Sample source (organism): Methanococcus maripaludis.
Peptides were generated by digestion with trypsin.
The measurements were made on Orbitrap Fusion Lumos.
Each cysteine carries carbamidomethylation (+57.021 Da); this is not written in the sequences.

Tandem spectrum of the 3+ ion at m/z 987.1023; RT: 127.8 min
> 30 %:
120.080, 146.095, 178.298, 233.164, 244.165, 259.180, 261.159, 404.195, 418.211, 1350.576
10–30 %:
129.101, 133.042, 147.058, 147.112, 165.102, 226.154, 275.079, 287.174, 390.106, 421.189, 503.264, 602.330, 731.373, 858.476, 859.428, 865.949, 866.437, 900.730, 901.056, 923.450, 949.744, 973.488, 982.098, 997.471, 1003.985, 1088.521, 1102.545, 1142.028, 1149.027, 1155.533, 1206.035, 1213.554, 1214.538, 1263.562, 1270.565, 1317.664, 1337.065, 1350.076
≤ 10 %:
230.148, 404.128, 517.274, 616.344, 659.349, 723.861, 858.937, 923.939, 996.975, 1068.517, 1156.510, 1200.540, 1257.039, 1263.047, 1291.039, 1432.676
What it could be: no confident match
Measured neutral mass: 2958.285 Da